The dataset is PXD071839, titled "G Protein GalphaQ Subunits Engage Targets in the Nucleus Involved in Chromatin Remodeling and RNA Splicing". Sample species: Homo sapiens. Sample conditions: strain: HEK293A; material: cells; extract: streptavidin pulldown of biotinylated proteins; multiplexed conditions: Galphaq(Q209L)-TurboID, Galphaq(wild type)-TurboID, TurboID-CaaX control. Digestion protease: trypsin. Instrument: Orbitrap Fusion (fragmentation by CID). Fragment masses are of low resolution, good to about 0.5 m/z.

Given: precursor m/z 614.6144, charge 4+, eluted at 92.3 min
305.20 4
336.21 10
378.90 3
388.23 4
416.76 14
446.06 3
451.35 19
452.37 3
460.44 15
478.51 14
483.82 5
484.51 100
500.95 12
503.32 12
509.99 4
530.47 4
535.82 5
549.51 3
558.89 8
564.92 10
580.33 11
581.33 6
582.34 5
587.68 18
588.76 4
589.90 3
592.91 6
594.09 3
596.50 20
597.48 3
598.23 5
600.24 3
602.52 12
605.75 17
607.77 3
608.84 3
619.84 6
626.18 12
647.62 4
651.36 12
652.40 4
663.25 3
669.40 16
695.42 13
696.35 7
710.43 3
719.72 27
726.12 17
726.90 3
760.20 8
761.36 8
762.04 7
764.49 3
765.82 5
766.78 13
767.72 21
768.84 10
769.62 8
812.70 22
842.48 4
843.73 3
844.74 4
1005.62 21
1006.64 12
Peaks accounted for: y1+ = 451.35, y2+ = 580.33, y3+ = 651.36, y4+ = 764.49, y7+ = 1005.62, y7++ = 503.32, y8++ = 719.72, y10++ = 812.70, b4+ = 695.42, b5++ = 416.76, b6++ = 460.44, b7++ = 509.99, b8++ = 726.12, b8+++ = 484.51, b11+++ = 564.92, b12+++ = 602.52, b13+++ = 626.18, b14+++ = 669.40, b7-H2O++ = 500.95, b3+ or b12-H2O+++ = 596.50, y1+ M+1 = 452.37, y3+ M+1 = 652.40, b4+ M+1 = 696.35, y7+ M+1 = 1006.64
Proposed sequence: (tmtpro)-GSFVHSVK(tmtpro)PGSLAEK(tmtpro)
Confidence: almost certain, 99%
Modified residues: a TMTpro tag on the N-terminus, a TMTpro tag on K8 and a TMTpro tag on K15
Bonds covered: 9 of 14
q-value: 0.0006
Protein's organism: Homo sapiens
Measured neutral mass: 2454.428 Da
Residues the ladder does not order: G1-V4, P9-S11